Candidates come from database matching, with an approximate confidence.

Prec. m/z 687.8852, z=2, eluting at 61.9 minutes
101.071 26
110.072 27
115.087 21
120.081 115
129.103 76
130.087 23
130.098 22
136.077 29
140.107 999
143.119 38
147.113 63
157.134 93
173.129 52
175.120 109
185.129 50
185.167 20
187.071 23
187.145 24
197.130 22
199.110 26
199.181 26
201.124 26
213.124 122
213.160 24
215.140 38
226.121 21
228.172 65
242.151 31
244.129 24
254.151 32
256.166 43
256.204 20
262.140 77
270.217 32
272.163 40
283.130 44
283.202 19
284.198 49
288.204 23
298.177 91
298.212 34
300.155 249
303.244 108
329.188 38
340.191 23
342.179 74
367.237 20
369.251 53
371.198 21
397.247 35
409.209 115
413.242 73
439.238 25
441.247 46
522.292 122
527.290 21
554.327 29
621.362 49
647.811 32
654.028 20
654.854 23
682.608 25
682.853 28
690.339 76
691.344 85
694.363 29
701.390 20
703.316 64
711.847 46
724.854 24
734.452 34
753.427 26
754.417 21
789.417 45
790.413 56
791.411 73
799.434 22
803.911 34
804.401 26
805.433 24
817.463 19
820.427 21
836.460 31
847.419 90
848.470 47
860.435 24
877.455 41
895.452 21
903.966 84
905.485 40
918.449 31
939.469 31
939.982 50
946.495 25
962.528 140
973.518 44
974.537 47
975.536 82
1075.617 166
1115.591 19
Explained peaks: 120.081 (immonium F), 129.103 (y1-H2O), 130.087 (y1-NH3), 147.113 (y1), 244.129 (y2-H2O), 262.140 (y2), 272.163 (a2), 283.130 (b2-NH3), 300.155 (b2), 342.179 (int. LNN), 409.209 (y3), 413.242 (b3), 441.247 (int. NNLV), 522.292 (y4), 527.290 (b4), 621.362 (y5), 734.452 (y6), 754.417 (b6), 836.460 (b7-NH3), 962.528 (y8), 1075.617 (y9)
Candidate peptides:
* DK(prop)LNNLVLFDK 90%
Bonds covered: 9 of 10; Source protein: Small ribosomal subunit protein eS25 (RPS25, P62851); Residues: 42-52; Order not fixed by the main ion series: D1-K2

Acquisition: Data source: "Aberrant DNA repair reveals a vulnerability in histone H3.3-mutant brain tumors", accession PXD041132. The analysed material came from Homo sapiens. The sample: strain: U2OS; material: cells (histone gel bands from total extract). Peptides were generated by digestion with trypsin. Spectra from Q Exactive HF, fragmentation method HCD.